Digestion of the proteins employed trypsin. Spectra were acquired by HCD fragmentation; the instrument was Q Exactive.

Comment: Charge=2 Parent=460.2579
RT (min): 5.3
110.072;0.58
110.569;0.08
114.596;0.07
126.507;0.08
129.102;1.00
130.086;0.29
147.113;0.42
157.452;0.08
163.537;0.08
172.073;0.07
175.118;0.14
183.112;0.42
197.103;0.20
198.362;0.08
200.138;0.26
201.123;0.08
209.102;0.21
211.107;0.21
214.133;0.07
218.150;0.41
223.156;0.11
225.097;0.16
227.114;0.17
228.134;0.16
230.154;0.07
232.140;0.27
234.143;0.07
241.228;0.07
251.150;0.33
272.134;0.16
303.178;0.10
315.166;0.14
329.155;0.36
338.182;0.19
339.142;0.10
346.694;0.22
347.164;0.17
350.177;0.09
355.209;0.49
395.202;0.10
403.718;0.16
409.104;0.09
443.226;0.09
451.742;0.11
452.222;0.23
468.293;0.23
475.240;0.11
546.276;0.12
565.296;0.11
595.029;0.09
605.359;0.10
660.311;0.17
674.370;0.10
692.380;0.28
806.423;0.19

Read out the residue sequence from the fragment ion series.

The 2+ precursor at m/z 460.2579 corresponds to a neutral mass of 918.501 Da.

y series | from C-terminus | start H2O + H+ (19.018):
y1 147.113: +128.095 = K
y2 218.150: +71.037 = A
y3 355.209: +137.059 = H
y4 468.293: +113.084 = L/I
y5 605.359: +137.066 = H
y6 692.380: +87.021 = S
y7 806.423: +114.043 = N
Whole peptide (MH+) minus the last y ion: 113.09 = L/I

The b series is read from the N-terminus and starts from a proton (1.007):
b2 228.134: +227.127 = a gap that may be A + R, or L/I + N, or Q + V (this step gives no order)
b3 315.166: +87.032 = S
b4 452.222: +137.056 = H

Sequence matched: LNSHLHAK (theoretical mass 918.504 Da). The mass differences alone cannot distinguish L from I.

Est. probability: 99%
Peak assignments: 110.072 -> immonium H, 129.102 -> y1-18, 130.086 -> y1-17, 147.113 -> y1, 197.103 -> int SH-28, 200.138 -> a2, 201.123 -> y2-17, 209.102 -> int HA, 211.107 -> b2-17, 218.150 -> y2, 223.156 -> int HL-28, 225.097 -> int SH, 228.134 -> b2, 251.150 -> int HL, 303.178 -> y5^2, 315.166 -> b3, 338.182 -> y3-17, 339.142 -> int NSH, 346.694 -> y6^2, 355.209 -> y3, 395.202 -> y7-17^2, 403.718 -> y7^2, 451.742 -> precursor-17^2, 452.222 -> b4, 468.293 -> y4, 475.240 -> int SHLH, 605.359 -> y5, 674.370 -> y6-18, 692.380 -> y6, 806.423 -> y7